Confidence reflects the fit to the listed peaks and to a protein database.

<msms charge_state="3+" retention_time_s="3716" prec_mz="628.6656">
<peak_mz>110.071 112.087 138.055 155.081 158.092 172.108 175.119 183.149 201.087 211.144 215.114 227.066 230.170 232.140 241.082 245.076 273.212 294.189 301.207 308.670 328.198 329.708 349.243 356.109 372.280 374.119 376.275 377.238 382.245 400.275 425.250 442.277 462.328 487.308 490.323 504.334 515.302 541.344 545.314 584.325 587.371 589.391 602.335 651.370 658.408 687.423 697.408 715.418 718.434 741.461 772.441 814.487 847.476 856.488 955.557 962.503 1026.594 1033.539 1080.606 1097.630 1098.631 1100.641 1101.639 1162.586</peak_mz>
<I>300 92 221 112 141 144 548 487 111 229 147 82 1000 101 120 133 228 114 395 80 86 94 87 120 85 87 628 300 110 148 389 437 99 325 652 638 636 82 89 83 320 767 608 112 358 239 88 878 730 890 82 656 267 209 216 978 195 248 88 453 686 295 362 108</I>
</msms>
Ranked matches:
#1 (tmt)-FIVEEDAEAM(ox)QK(tmt) [very strong, 99%]
Modifications: a TMT 6/10/11-plex tag on the N-terminus, oxidation on M10 and a TMT 6/10/11-plex tag on K12; Calculated mass: 1882.9752 Da; Mass error: -0.1 ppm; Share of listed intensity explained: 40%; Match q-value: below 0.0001; Taxon: Drosophila melanogaster; Order not shown by the fragments: none
Identified fragments: cleaved tag = 230.170; a1 = 349.243; internal EED-H2O = 356.109; internal EED = 374.119; y1 = 376.275; b1 = 377.238; a2 = 462.328; y2-NH3 = 487.308; b2 = 490.323; y2 = 504.334; y3-CH4SO = 587.371; b3 = 589.391; y3 = 651.370; y4-CH4SO = 658.408; b4 = 718.434; b5 = 847.476; b6 = 962.503; b7 = 1033.539; b8 = 1162.586

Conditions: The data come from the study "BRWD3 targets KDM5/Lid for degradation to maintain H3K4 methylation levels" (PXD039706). The sample analysed here came from Drosophila melanogaster. Sample conditions: material: embryos; time: 18-24 h after egg laying; extract: anti-HA immunoprecipitation; mixed conditions: BRWD3-HA IP and Oregon-R control IP, 3 replicates each. Peptides were generated by digestion with trypsin. Instrument = Orbitrap Fusion; fragmentation = HCD.